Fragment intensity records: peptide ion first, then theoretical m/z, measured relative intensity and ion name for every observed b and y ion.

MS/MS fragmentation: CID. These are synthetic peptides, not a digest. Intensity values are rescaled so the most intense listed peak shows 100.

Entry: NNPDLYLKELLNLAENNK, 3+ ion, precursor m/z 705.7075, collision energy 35
575.278[100] [y5]
802.405[78] [y7]
688.362[54] [y6]
895.488[47] [y15++]
915.489[36] [y8]
504.241[35] [y4]
837.975[29] [y14++]
770.922[25] [b13++]
600.817[21] [b10++]
375.199[15] [y3]
806.441[11] [b14++]
657.359[10] [b11++]
643.359[9] [y11++]
717.320[9] [b6]
958.499[9] [b8]
1028.573[8] [y9]
458.248[7] [y8++]
579.312[7] [y10++]
714.380[7] [b12++]
870.962[7] [b15++]
830.404[6] [b7]
1200.626[6] [b10]
544.275[5] [b9++]
1087.542[5] [b9]
261.156[4] [y2]
441.173[4] [b4]
927.983[4] [b16++]
1001.036[4] [y17++]
1157.616[4] [y10]
1313.710[4] [b11]
326.146[3] [b3]
401.706[3] [y7++]
514.790[3] [y9++]
985.005[3] [b17++]
229.093[2] [b2]
479.753[2] [b8++]
554.257[2] [b5]
781.433[2] [y13++]
944.015[2] [y16++]
344.685[1] [y6++]

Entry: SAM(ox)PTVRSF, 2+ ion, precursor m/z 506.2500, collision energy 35
706.388[100] [y6]
427.215[80] [y7++]
306.112[17] [b3]
409.219[7] [y3]
423.711[6] [b8++]
603.281[3] [b6]
759.382[3] [b7]
853.424[3] [y7]
253.118[2] [y2]
166.086[1] [y1]
462.734[1] [y8++]
609.336[1] [y5]
846.414[1] [b8]

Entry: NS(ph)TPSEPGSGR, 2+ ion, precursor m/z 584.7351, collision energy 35
473.247[100] [y5]
786.374[57] [y8]
696.224[26] [b6]
282.049[8] [b2]
567.181[8] [b5]
887.422[6] [y9]
383.096[5] [b3]
393.691[5] [y8++]
602.289[5] [y6]
444.215[4] [y9++]
689.321[3] [y7]
232.140[2] [y2]
175.119[1] [y1]
319.172[1] [y3]
376.194[1] [y4]
994.351[1] [b10]

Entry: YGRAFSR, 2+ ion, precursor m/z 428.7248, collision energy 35
480.257[100] [y4]
682.331[47] [b6]
409.219[38] [y3]
175.119[36] [y1]
595.299[34] [b5]
377.193[32] [b3]
318.682[17] [y5++]
347.193[15] [y6++]
221.092[13] [b2]
262.151[13] [y2]
448.230[9] [b4]
341.669[2] [b6++]
636.358[2] [y5]

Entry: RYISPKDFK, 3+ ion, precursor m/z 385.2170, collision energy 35
430.735[100] [b7++]
294.181[55] [y2]
520.288[9] [b4]
373.221[5] [b6++]
433.256[5] [b3]
634.356[5] [y5]
504.269[4] [b8++]
317.682[3] [y5++]
147.113[2] [y1]
309.174[2] [b5++]
320.172[1] [b2]
537.303[1] [y4]

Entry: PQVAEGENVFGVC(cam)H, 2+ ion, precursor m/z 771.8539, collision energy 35
1018.441[100] [y9]
619.266[83] [y5]
1218.521[73] [y11]
1317.589[62] [y12]
1147.484[53] [y10]
472.197[48] [y4]
924.442[46] [b9]
832.377[42] [y7]
325.187[33] [b3]
711.331[30] [b7]
718.334[30] [y6]
525.267[29] [b5]
1227.600[29] [b12]
316.107[26] [y2]
1071.510[24] [b10]
396.224[18] [b4]
226.119[17] [b2]
961.420[15] [y8]
1387.631[15] [b13]
825.374[11] [b8]
1128.532[10] [b11]
415.176[8] [y3]
659.298[7] [y12++]
723.328[6] [y13++]
582.288[4] [b6]
509.724[2] [y9++]
574.245[2] [y10++]
609.764[2] [y11++]
481.213[1] [y8++]

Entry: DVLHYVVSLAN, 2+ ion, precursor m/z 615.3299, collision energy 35
549.303[100] [b10++]
826.446[53] [b7]
1097.599[45] [b10]
404.214[24] [y4]
513.785[19] [b9++]
727.377[19] [b6]
913.478[19] [b8]
503.282[17] [y5]
1026.562[15] [b9]
204.098[11] [y2]
557.816[9] [y10++]
765.414[7] [y7]
317.182[5] [y3]
457.243[5] [b8++]
508.282[4] [y9++]
1015.557[4] [y9]
602.351[3] [y6]
215.103[2] [b2]
413.727[2] [b7++]
451.740[2] [y8++]
465.246[2] [b4]

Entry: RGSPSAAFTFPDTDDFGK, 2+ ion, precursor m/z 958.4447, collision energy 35
1022.505[100] [b10]
894.384[91] [y8]
1234.585[60] [b12]
682.304[51] [y6]
1565.687[38] [b15]
875.437[26] [b9]
774.389[25] [b8]
351.203[24] [y3]
1450.660[24] [b14]
1041.452[20] [y9]
466.230[17] [y4]
1142.500[15] [y10]
627.321[12] [b7]
1712.755[11] [b16]
1289.568[9] [y11]
556.284[5] [b6]
581.257[5] [y5]
797.331[5] [y7]
1335.633[5] [b13]
1769.777[5] [b17]
485.247[4] [b5]
1119.558[3] [b11]
1360.606[3] [y12]
885.392[2] [b17++]
1431.643[2] [y13]
1615.728[2] [y15]
645.288[1] [y11++]
725.833[1] [b14++]

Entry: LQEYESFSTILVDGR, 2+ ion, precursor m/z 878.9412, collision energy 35
860.484[100] [y8]
559.320[95] [y5]
773.452[52] [y7]
1515.733[48] [y13]
1094.584[44] [y10]
347.167[33] [y3]
446.236[32] [y4]
822.399[30] [y14++]
1007.552[28] [y9]
1410.715[28] [b12]
1223.627[27] [y11]
1386.690[26] [y12]
672.404[25] [y6]
663.298[19] [b5]
1198.563[19] [b10]
750.330[16] [b6]
693.849[14] [y12++]
1311.647[14] [b11]
897.399[13] [b7]
758.370[12] [y13++]
984.431[10] [b8]
371.193[9] [b3]
534.256[9] [b4]
1085.479[6] [b9]
387.229[4] [y7++]
1525.742[4] [b13]
547.796[3] [y10++]
612.317[3] [y11++]
430.745[2] [y8++]
1582.764[2] [b14]

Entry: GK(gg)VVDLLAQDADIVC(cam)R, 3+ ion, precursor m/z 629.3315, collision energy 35
726.414[100] [b6]
434.218[91] [y3]
662.329[77] [y5]
612.833[76] [b11++]
524.248[66] [y9++]
613.330[65] [b5]
577.314[62] [b10++]
839.499[60] [b7]
776.422[59] [b14++]
488.729[58] [y8++]
670.346[57] [b12++]
733.366[57] [y6]
335.150[52] [y2]
498.303[47] [b4]
848.393[46] [y7]
793.914[43] [y14++]
856.438[43] [b15++]
547.302[42] [y4]
694.846[36] [y12++]
910.536[35] [b8]
519.801[33] [b9++]
455.771[29] [b8++]
580.790[23] [y10++]
744.380[22] [y13++]
399.235[20] [b3]
976.452[20] [y8]
300.167[16] [b2]
424.700[14] [y7++]
1047.489[9] [y9]
420.253[8] [b7++]
914.983[7] [y15++]
1038.594[5] [b9]
200.121[4] [b3++]
331.668[4] [y5++]
1339.685[4] [b12]
217.613[3] [y3++]
363.711[3] [b6++]
637.332[3] [y11++]
1153.621[3] [b10]
274.155[2] [y4++]
367.187[2] [y6++]
1160.573[2] [y10]
1224.658[2] [b11]

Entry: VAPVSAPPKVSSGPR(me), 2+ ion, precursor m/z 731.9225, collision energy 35
646.870[100] [y13++]
938.542[66] [y9]
469.775[13] [y9++]
682.388[10] [y14++]
1096.611[10] [y11]
525.303[8] [b6]
1009.579[8] [y10]
548.809[6] [y11++]
637.859[4] [b14++]
841.489[4] [y8]
454.266[2] [b5]
505.293[2] [y10++]
517.273[2] [y5]
616.341[2] [y6]
946.572[2] [b10]
1195.679[2] [y12]
268.166[1] [b3]
367.234[1] [b4]
421.248[1] [y8++]
598.343[1] [y12++]
719.409[1] [b8]
1292.732[1] [y13]